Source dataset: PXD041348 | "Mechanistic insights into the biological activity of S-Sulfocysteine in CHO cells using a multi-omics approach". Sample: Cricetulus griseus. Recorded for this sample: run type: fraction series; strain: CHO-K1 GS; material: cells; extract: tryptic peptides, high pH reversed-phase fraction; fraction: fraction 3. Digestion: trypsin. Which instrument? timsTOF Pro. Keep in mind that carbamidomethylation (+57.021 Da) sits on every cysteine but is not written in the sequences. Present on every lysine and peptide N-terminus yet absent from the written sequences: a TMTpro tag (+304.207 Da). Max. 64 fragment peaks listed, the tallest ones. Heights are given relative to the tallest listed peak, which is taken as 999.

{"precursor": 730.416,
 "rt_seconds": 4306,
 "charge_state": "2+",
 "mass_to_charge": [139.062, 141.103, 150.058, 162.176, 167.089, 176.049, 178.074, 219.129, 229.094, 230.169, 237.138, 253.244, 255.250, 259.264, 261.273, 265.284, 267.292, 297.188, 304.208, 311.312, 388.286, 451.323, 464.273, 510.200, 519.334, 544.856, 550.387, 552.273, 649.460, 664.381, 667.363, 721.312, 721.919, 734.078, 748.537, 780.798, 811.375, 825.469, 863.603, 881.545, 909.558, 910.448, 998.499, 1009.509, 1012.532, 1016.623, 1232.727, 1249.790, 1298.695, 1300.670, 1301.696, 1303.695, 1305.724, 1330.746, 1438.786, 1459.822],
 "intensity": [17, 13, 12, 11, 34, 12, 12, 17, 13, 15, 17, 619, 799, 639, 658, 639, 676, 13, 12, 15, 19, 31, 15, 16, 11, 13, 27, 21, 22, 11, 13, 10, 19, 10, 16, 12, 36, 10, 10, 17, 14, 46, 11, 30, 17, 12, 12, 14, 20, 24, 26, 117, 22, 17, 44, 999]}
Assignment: CSCVVVK (0.60) / something else (0.40)
Fragment ions: 1459.822 precursor, 910.448 b5, 811.375 b4, 451.323 y1, 1009.509 b6, 550.387 y2, 649.460 y3, 552.273 b2, 748.537 y4